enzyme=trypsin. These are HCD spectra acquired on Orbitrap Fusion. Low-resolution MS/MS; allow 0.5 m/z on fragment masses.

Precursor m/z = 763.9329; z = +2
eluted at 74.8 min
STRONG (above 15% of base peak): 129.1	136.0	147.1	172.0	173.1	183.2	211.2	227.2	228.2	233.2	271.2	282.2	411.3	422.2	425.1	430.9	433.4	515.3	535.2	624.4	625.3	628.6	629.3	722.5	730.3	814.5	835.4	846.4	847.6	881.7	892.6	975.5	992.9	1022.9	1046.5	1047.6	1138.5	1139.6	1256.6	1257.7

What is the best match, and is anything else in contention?
GNVPLAEPTILFQK (99%)

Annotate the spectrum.
147.1: y_1
422.2: y_3
846.4: y_7
975.5: y_8
1046.5: y_9
1256.6: y_11
629.3: y_11++
172.0: b_2
271.2: b_3
129.1: y_1-H2O
535.2: y_4 or b_6-NH3
847.6: y_7 M+1
1047.6: y_9 M+1

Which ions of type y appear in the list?
y1, y3, y7, y8, y9 and y11.

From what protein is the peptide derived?
Microtubule-associated protein 1S (LOC108713401, A0A1L8HXF7), residues 377 to 390.

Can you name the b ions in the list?
b2 and b3.

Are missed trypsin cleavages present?
It has none.